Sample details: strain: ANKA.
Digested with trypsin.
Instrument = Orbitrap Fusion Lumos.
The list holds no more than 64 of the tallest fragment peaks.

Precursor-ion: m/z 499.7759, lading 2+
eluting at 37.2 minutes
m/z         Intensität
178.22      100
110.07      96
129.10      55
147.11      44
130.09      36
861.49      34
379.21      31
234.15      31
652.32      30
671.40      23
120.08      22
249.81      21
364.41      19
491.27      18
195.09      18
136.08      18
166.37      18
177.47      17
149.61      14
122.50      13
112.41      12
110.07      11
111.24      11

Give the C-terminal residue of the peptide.
Lysine, written K.

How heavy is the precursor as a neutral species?
That works out to 997.537 Da: (m/z − 1.00728) × 2.

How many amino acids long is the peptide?
Length: 9 residues.

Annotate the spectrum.
110.07 (immonium H), 129.10 (y1-H2O), 147.11 (y1), 130.09 (y1-NH3), 861.49 (y8), 379.21 (b4), 234.15 (y2), 652.32 (b6), 491.27 (p-NH3++), 195.09 (b2)

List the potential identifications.
HGAIIC[Carbamidomethyl]ISK, probability 0.99

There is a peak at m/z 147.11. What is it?
Peak at m/z 147.11, assigned y1: the last residue (K), charge 1+.

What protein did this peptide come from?
Uncharacterized protein (PBANKA_1333300, A0A509AQ55), residues 900 to 908.

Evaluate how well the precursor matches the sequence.
Theory gives m/z 499.7762; the error is then -0.6 ppm.